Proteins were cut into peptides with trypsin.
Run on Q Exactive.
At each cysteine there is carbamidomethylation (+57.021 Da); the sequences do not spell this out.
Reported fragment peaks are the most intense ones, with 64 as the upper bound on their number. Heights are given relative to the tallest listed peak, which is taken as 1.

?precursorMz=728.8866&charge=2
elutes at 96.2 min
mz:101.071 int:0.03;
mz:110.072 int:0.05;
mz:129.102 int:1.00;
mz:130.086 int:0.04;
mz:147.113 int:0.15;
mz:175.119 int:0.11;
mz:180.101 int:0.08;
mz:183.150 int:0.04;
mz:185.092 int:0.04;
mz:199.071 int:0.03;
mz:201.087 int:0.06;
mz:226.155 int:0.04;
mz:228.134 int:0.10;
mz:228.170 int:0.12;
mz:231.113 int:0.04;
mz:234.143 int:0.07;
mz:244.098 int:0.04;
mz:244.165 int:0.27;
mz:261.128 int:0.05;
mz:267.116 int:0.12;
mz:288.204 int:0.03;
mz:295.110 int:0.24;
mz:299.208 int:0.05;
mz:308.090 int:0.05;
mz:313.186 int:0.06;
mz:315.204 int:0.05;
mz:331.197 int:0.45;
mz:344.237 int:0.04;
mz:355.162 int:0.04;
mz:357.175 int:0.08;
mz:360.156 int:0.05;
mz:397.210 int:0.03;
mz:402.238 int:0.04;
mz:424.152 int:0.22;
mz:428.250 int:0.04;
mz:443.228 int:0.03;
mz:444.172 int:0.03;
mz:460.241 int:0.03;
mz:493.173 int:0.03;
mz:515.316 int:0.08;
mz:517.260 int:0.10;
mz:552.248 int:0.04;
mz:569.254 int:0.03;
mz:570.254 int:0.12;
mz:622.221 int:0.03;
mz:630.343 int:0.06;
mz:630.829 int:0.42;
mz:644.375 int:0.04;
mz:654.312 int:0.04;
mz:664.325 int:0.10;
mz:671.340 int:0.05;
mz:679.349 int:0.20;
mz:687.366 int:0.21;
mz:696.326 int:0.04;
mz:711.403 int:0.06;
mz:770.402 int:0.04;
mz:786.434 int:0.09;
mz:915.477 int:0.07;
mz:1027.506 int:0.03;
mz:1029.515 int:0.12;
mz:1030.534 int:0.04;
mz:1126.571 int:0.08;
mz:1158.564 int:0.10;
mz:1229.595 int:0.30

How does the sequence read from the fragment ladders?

For the precursor at m/z 728.8866 in charge state 2+, the neutral mass is 1455.759 Da.

Here is the y series, read from the C-terminus and starting from water plus a proton (19.018):
y1 147.113: +128.095 = K
y2 234.143: +87.030 = S
y3 331.197: +97.054 = P
y4 460.241: +129.044 = E
y5 517.260: +57.019 = G
y6 630.343: +113.083 = L/I
y7 687.366: +57.023 = G
y8 786.434: +99.068 = V
y9 915.477: +129.043 = E
y10 1029.515: +114.038 = N
y11 1158.564: +129.049 = E
y12 1229.595: +71.031 = A
Spacing between the final y ion and MH+: 227.17 = possibly K + V

b ions read from the N-terminal end; the starting point is a proton (1.007):
b2 228.170: +227.163 = possibly K + V
b3 299.208: +71.038 = A
b4 428.250: +129.042 = E
b6 671.340: +243.090 = possibly D + Q, or E + N, or G + W
b7 770.402: +99.062 = V
b? 1126.571: +356.169 = an open gap
Step from the final b ion to the whole peptide (MH+ - H2O): 312.18 = a mass that would fit R + R

Sequence with mass gaps: [227.163]AENEVGLGEPSK. Mass does not tell L from I, so L stands for either.

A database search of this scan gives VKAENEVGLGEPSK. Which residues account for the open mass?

VK accounts for the 227.163 gap (calc. 227.163).
Its calculated mass is 1455.757 Da, and the precursor gives 1455.759.

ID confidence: very strong
What each peak is: 147.113 = y1; 234.143 = y2; 331.197 = y3; 460.241 = y4; 517.260 = y5; 630.343 = y6; 687.366 = y7; 786.434 = y8; 915.477 = y9; 1029.515 = y10; 1158.564 = y11; 1229.595 = y12; 679.349 = y13++; 228.170 = b2; 299.208 = b3; 428.250 = b4; 671.340 = b6; 770.402 = b7; 1126.571 = b11; 129.102 = y1-H2O; 130.086 = y1-NH3; 313.186 = y3-H2O; 654.312 = b6-NH3; 228.134 = internal GLG; 357.175 = internal GLGE; 397.210 = internal LGEP; 444.172 = internal AENE